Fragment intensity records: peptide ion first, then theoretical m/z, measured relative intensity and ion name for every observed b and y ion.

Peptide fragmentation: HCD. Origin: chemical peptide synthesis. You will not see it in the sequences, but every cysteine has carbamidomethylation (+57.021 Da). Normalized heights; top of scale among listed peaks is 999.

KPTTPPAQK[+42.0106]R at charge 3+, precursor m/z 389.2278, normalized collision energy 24
(175.119,80) "y1";
(226.155,80) "b2";
(237.145,60) "y3 2+";
(263.155,350) "b5 2+";
(311.682,130) "b6 2+";
(321.190,150) "y5 2+";
(327.203,90) "b3";
(345.224,300) "y2";
(347.200,30) "b7 2+";
(369.716,420) "y6 2+";
(411.229,80) "b8 2+";
(428.250,979) "b4";
(473.283,999) "y3";
(525.303,559) "b5";
(544.320,869) "y4";
(641.373,899) "y5";
(693.393,100) "b7";
(738.426,40) "y6"

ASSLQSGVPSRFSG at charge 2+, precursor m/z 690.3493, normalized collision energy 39
(159.076,130) "b2";
(163.071,20) "y2";
(246.108,100) "b3";
(310.140,20) "y3";
(466.241,50) "y4";
(553.273,60) "y5";
(650.326,999) "y6";
(749.394,100) "y7";
(806.416,290) "y8";
(893.448,569) "y9";
(1021.506,260) "y10";
(1134.590,30) "y11"

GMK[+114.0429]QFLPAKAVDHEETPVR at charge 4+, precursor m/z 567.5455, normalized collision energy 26
(175.119,40) "y1";
(186.124,20) "y3 2+";
(189.069,60) "b2";
(365.690,20) "y6 2+";
(371.240,70) "y3";
(396.218,90) "b10 3+";
(410.213,30) "b6 2+";
(431.207,130) "b3";
(434.220,70) "y7 2+";
(472.288,70) "y4";
(483.588,430) "y13 3+";
(491.733,30) "y8 2+";
(494.258,30) "b8 2+";
(513.270,30) "b13 3+";
(521.283,70) "y14 3+";
(541.267,30) "y9 2+";
(556.284,110) "b14 3+";
(559.266,80) "b4";
(570.305,70) "y15 3+";
(576.786,90) "y10 2+";
(599.298,30) "b15 3+";
(601.330,150) "y5";
(612.992,130) "y16 3+";
(632.981,30) "b16 3+";
(640.833,110) "y11 2+";
(676.352,130) "y12 2+";
(693.704,549) "y17 3+";
(700.871,30) "b12 2+";
(706.334,240) "b5";
(724.878,999) "y13 2+";
(730.373,120) "y6";
(737.384,30) "y18 3+";
(769.401,40) "b13 2+";
(781.420,60) "y14 2+";
(819.418,140) "b6";
(854.954,60) "y15 2+";
(867.432,30) "y7";
(982.459,40) "y8"

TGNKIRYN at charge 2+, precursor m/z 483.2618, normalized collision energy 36
(133.061,160) "y1";
(159.076,420) "b2";
(273.119,80) "b3";
(296.124,110) "y2";
(335.703,150) "b6 2+";
(347.206,170) "y5 2+";
(404.227,160) "y6 2+";
(417.235,130) "b7 2+";
(432.738,190) "y7 2+";
(452.225,480) "y3";
(565.309,999) "y4";
(693.404,599) "y5";
(807.447,320) "y6";
(864.469,220) "y7"